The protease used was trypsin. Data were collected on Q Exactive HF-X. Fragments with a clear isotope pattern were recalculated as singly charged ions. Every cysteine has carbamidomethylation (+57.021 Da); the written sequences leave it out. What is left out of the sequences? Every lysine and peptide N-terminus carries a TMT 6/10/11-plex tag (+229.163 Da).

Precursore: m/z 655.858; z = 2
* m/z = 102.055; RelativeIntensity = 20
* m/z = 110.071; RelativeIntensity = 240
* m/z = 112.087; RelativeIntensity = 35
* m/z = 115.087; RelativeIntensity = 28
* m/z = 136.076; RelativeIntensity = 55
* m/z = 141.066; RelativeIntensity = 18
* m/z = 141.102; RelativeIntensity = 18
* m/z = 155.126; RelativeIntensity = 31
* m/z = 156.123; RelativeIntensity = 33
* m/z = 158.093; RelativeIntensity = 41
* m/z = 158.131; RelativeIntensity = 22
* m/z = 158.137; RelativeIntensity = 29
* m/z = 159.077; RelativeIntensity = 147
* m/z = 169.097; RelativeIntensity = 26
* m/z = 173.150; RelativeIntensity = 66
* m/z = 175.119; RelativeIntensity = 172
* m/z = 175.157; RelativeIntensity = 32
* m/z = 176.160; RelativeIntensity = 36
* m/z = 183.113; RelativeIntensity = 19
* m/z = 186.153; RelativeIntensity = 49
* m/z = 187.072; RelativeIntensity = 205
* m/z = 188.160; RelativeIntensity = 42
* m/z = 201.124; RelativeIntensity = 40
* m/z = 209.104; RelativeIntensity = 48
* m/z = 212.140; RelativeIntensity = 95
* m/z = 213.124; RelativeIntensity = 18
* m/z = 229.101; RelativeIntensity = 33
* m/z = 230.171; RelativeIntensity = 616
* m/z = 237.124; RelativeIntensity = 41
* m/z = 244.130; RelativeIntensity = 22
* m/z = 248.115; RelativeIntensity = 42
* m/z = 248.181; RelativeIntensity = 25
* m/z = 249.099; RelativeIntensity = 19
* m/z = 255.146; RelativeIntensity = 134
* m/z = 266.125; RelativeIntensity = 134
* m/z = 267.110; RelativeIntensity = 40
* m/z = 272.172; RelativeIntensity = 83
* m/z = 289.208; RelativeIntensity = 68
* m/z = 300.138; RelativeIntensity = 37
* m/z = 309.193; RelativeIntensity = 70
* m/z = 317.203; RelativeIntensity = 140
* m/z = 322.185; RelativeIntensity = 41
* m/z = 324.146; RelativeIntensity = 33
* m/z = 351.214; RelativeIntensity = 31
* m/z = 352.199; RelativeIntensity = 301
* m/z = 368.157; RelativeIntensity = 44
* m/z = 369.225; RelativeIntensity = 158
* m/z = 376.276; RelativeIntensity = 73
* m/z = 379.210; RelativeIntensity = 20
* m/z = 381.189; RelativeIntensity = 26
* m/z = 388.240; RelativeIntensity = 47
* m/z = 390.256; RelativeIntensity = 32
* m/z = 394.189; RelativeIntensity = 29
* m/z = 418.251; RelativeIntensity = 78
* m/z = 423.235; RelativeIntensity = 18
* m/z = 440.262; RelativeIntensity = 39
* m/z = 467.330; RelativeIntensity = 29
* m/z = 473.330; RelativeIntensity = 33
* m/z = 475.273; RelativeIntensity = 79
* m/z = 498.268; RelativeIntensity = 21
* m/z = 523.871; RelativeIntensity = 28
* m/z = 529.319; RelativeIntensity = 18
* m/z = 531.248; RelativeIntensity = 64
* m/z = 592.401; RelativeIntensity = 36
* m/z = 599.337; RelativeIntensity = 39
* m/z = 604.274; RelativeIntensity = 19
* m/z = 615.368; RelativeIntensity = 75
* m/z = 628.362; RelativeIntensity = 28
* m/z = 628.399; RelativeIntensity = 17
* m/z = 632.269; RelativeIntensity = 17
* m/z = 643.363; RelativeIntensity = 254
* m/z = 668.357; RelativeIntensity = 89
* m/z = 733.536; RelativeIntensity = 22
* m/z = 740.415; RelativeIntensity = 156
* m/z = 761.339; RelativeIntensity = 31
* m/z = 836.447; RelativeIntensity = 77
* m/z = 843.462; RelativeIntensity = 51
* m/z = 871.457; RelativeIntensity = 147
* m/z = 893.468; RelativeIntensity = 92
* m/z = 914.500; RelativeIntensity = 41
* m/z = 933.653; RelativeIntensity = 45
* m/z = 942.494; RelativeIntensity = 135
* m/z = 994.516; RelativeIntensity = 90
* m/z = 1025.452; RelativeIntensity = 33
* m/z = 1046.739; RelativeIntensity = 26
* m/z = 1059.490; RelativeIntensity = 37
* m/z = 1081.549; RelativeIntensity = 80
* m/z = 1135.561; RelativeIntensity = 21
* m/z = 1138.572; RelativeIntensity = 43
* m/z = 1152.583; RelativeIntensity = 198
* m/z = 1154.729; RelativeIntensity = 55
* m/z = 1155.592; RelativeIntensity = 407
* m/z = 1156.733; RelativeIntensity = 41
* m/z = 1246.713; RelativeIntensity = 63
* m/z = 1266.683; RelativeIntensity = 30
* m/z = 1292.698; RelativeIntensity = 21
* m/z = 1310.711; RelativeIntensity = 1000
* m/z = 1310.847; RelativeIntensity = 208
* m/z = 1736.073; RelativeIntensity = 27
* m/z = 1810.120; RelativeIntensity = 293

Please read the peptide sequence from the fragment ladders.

The precursor's neutral mass is 1309.701 Da, given m/z 655.858 and charge 2+.

y fragments, read from the C-terminus, starting with one water and one proton (19.018):
y1 175.119: +156.101 = R
y2 272.172: +97.053 = P
y3 369.225: +97.053 = P
y4 440.262: +71.037 = A
y6 668.357: +228.095 = a gap that may be D + L/I, or E + V, or M + P, or N + N (this step gives no order)
y8 836.447: +168.090 = a gap that may be A + P (this step gives no order)
y9 893.468: +57.021 = G
y10 994.516: +101.048 = T
From the last y ion up to MH+: 316.19 = S with the terminal +229.16

Starting from a proton (1.007), the b series reads from the N-terminus:
b1 317.203: +316.196 = S with the terminal +229.16
b2 418.251: +101.048 = T
b3 475.273: +57.022 = G
b5 643.363: +168.090 = a gap that may be A + P (this step gives no order)
b6 740.415: +97.052 = P
b7 871.457: +131.042 = M
b8 942.494: +71.037 = A
Spacing between the final b ion and MH+ minus water: 350.20 = an open gap

These singly charged ions give only part of the sequence: STG<gap 168.090>PMAPPR.

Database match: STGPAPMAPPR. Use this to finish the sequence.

PA weighs 168.090, for the gap of 168.090.
Total: 1309.702 Da calculated, 1309.701 Da from the precursor.

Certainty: confident, 99%
Explained peaks: 112.09: immonium R-NH3; 158.09: y1-NH3; 175.12: y1; 230.17: whole tag; 255.15: y2-NH3; 272.17: y2; 289.21: a1; 300.14: int. APM; 317.20: b1; 351.21: y3-H2O; 352.20: y3-NH3; 369.23: y3; 390.26: a2; 418.25: b2; 423.24: y4-NH3; 440.26: y4; 475.27: b3; 615.37: a5; 643.36: b5; 668.36: y6; 740.42: b6; 836.45: y8; 843.46: a7; 871.46: b7; 893.47: y9; 914.50: a8; 942.49: b8; 994.52: y10; 1310.71: precursor